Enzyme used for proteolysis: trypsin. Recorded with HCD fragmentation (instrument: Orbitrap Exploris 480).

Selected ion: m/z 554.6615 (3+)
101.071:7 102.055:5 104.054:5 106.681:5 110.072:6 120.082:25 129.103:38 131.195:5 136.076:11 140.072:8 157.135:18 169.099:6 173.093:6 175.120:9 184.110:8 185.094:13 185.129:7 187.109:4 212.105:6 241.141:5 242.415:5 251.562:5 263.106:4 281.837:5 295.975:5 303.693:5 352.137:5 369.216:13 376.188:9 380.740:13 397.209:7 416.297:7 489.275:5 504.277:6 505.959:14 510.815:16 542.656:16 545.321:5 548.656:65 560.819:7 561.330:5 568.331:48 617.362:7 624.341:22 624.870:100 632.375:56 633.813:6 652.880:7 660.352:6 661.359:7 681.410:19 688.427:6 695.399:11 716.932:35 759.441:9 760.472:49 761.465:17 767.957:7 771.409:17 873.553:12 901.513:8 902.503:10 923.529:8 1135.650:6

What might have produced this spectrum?
QTAILDFIKSEIRK, probability 99%

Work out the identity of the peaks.
y10(2+)	624.870
precursor-H2O(3+)	548.656
y5	632.375
y6	760.472
y9(2+)	568.331
y1-H2O	129.103
y12(2+)	716.932
Imm-F	120.082
b6-H2O	624.341
y11(2+)	681.410
AI-CO internal	157.135
b7-H2O	771.409
y8(2+)	510.815
y6(2+)	380.740
y7	873.553
b8	902.503
LDF internal	376.188
a1	101.071
b4-NH3	397.209
y3	416.297
AI internal	185.129
b2-H2O	212.105
y9	1135.650
TA internal	173.093
ILDF internal	489.275
Imm-E	102.055
DF internal	263.106

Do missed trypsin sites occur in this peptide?
2, namely after K9 and R13.

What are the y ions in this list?
y3, y5, y6, y7, y8, y9, y10, y11 and y12.